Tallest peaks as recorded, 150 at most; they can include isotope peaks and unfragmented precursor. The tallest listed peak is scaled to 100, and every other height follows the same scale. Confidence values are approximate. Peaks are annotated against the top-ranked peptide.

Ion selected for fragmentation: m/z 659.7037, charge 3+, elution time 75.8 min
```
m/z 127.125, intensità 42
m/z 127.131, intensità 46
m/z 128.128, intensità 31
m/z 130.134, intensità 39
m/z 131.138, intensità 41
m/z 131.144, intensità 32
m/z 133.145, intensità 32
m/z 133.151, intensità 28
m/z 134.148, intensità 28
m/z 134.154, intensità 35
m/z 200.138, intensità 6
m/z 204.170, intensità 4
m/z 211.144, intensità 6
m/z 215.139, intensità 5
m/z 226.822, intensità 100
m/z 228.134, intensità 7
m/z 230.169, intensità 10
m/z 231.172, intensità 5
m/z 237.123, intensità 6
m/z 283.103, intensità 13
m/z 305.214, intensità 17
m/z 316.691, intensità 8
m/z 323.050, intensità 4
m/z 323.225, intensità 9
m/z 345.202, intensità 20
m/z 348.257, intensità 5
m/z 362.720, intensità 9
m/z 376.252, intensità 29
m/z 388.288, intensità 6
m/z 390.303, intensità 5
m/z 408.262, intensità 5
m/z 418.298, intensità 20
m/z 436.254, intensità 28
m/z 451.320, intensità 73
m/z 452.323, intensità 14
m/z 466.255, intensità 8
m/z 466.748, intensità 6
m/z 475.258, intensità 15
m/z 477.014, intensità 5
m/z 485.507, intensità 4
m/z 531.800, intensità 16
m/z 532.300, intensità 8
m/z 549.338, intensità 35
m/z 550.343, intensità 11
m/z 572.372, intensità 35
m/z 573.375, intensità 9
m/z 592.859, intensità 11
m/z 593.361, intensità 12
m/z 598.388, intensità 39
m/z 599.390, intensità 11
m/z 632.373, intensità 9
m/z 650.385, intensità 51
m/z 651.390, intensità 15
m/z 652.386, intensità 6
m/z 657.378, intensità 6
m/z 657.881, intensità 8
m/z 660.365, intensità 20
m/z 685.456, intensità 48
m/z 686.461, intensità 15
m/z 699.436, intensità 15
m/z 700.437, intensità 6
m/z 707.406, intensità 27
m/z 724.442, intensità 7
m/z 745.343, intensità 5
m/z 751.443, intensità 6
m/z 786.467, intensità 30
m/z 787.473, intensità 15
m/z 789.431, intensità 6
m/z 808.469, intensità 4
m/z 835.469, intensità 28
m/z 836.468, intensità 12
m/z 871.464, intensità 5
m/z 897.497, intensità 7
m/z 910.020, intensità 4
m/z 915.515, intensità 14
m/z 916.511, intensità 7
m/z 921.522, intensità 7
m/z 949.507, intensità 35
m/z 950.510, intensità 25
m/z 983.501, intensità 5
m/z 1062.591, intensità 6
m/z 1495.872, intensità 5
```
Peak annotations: y1 = 451.320, y2 = 598.388, y3 = 699.436, y4 = 786.467, y5 = 915.515, b1 = 436.254, b2 = 549.338, b3 = 650.385, b4 = 707.406, b5 = 835.469, b6 = 949.507, b7 = 1062.591, y5-H2O = 897.497, b3-H2O = 632.373, a1 = 408.262, int NL-CO = 200.138, int LT = 215.139, int NL = 228.134, intact tag = 305.214, reporter ion = 127.125, reporter ion = 127.131, reporter ion = 128.128, reporter ion = 130.134, reporter ion = 131.138, reporter ion = 131.144, reporter ion = 133.145, reporter ion = 133.151, reporter ion = 134.148, reporter ion = 134.154, y1 iso1 = 452.323, b2 iso1 = 550.343, y2 iso1 = 599.390, b3 iso1 = 651.390, y3 iso1 = 700.437, y4 iso1 = 787.473, b5 iso1 = 836.468, y5 iso1 = 916.511, b6 iso1 = 950.510
Putative peptide: [+304.2071]-MLTGQNLESTFK[+304.2071]
Match confidence: almost certain
Close rivals: n/a
Modifications: a TMTpro tag on the N-terminus and a TMTpro tag on K12; Chemical formula: C75[13C]14H147N17[15N]4O26S; Precursor error: -0.3 ppm; Bonds covered: 11 of 11; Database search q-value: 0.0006; Species: Bdellovibrio bacteriovorus; Precursor neutral mass: 1976.089 Da; Termini: one end was not made by the enzyme

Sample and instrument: Peptides were produced with trypsin as the protease. Mass spectrometer used: Orbitrap Fusion Lumos.